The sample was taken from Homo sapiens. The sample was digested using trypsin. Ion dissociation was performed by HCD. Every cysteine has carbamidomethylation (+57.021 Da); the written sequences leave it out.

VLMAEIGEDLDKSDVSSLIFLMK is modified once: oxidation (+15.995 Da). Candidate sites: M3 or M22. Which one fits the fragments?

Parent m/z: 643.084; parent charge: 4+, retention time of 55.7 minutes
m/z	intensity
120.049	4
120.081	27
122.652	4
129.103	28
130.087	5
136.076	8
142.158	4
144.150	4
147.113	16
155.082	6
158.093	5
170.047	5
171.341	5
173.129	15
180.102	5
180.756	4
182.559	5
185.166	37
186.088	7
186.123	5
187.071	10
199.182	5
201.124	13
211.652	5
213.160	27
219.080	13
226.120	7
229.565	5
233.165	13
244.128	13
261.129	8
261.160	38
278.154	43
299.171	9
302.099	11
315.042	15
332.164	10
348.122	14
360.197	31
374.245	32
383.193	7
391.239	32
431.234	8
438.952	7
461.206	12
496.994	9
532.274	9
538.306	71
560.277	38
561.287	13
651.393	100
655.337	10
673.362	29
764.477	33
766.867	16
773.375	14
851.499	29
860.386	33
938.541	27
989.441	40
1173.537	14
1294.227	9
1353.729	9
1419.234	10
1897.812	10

Site = M3; peptide = VLM(+15.99)AEIGEDLDKSDVSSLIFLMK. Fits M3, not M22: y2 at 278.154, y4 at 538.306 and y5 at 651.393.

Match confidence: 0.99
What each peak is:
y5 651.393
y4 538.306
y2 278.154
b5 560.277
int IF 261.160
a2 185.166
y6 764.477
int LIF 374.245
y3 391.239
b3 360.197
b6 673.362
y1-18 129.103
b2 213.160
F immonium 120.081
y8 938.541
y1 147.113
b14^2 766.867
int SL-28 173.129
int M(+15.99)AE 348.122
int M(+15.99)A 219.080
int IF-28 233.165
int SL 201.124
int DK 244.128
int LM(+15.99)AE 461.206
int GED 302.099
int LM(+15.99)A 332.164
int GE 187.071
y2-17 261.129
b4 431.234
y1-17 130.087